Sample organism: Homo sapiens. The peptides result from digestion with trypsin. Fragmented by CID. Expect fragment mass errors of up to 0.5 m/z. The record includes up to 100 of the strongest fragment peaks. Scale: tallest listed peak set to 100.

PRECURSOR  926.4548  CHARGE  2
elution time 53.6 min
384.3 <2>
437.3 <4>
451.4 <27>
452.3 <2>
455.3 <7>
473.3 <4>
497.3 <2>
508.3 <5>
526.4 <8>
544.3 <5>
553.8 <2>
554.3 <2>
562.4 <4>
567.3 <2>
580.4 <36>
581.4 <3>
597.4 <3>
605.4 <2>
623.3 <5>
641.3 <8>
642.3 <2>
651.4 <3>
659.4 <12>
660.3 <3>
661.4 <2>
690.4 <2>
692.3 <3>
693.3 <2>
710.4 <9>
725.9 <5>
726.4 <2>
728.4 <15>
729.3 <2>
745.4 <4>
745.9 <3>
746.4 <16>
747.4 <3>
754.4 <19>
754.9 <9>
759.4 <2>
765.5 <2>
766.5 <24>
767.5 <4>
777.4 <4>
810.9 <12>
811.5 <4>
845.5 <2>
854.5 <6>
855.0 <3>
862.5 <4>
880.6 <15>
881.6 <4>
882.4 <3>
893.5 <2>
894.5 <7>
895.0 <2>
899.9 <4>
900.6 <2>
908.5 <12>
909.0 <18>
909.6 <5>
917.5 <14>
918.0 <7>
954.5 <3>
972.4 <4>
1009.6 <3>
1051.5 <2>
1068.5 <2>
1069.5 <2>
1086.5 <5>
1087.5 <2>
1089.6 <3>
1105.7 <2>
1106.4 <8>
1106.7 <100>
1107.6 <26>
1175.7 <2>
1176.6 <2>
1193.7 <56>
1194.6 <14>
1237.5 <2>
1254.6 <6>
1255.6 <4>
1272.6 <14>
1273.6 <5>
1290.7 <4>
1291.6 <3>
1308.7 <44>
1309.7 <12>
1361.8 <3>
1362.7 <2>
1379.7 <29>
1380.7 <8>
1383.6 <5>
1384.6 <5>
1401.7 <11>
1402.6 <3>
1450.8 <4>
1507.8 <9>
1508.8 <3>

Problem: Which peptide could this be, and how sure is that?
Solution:
1. SGSIGAADSPENWEK(+304.21) (prob. 0.99)

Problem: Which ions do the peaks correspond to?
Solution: b5-H2O+ = 384.3 | y1+ = 451.4 | y1+ 13C = 452.3 | b6-H2O+ = 455.3 | b6+ = 473.3 | b7-H2O+ = 526.4 | b7+ = 544.3 | y2-H2O+ = 562.4 | y2+ = 580.4 | y2+ 13C = 581.4 | y7++ = 597.4 | b8-H2O+ = 641.3 | b8+ = 659.4 | b8+ 13C = 660.3 | y10++ = 725.9 | b9-H2O+ = 728.4 | b9-H2O+ 13C = 729.3 | b9+ = 746.4 | b9+ 13C = 747.4 | y11++ = 754.4 | y3+ = 766.5 | y3+ 13C = 767.5 | y12++ = 810.9 | y13++ = 854.5 | y4-H2O+ = 862.5 | y4+ = 880.6 | y4+ 13C = 881.6 | parent-H2O++ = 917.5 | b11-H2O+ = 954.5 | b11+ = 972.4 | y5+ = 1009.6 | b12-H2O+ = 1068.5 | b12+ = 1086.5 | b12+ 13C = 1087.5 | y6-NH3+ = 1089.6 | y6+ = 1106.7 | y6+ 13C = 1107.6 | y7-H2O+ = 1175.7 | y7-NH3+ = 1176.6 | y7+ = 1193.7 | y7+ 13C = 1194.6 | b13-H2O+ = 1254.6 | b13+ = 1272.6 | b13+ 13C = 1273.6 | y8-H2O+ = 1290.7 | y8+ = 1308.7 | y8+ 13C = 1309.7 | y9-H2O+ = 1361.8 | y9+ = 1379.7 | y9+ 13C = 1380.7 | b14-H2O+ = 1383.6 | b14+ = 1401.7 | b14+ 13C = 1402.6 | y10+ = 1450.8 | y11+ = 1507.8 | y11+ 13C = 1508.8